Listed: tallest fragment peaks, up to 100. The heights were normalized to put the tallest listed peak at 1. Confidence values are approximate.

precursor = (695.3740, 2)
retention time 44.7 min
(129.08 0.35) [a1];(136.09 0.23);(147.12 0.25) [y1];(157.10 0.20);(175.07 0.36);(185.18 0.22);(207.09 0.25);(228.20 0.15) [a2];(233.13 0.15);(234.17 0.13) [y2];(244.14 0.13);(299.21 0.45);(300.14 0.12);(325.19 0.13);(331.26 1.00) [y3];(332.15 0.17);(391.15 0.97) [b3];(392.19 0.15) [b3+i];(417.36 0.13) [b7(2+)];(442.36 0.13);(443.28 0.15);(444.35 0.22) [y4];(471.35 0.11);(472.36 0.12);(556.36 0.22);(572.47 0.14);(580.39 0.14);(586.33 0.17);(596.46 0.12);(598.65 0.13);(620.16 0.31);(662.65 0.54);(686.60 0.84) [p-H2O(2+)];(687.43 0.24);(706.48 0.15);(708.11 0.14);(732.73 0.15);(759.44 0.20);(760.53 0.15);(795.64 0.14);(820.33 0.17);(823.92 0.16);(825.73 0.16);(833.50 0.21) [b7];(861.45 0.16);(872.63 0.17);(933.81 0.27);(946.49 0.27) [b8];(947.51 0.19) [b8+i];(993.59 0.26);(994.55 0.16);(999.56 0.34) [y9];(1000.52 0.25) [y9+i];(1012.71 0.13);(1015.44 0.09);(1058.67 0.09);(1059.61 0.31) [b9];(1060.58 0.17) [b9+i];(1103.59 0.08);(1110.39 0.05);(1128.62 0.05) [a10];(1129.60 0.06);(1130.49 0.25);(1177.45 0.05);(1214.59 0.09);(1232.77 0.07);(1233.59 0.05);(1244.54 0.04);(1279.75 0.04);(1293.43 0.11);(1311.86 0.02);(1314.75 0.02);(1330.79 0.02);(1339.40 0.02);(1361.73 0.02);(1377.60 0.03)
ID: RVC[+31.9898]EEIAIIPSK
Certainty: 0.60
Could also be: none of these 0.40
Precursor neutral mass: 1388.733 Da

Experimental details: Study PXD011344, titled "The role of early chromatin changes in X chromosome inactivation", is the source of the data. The sample originates from Mus musculus. The digesting enzyme was trypsin. Data were collected with HCD fragmentation on Orbitrap Fusion. Low-resolution MS/MS; allow 0.5 m/z on fragment masses.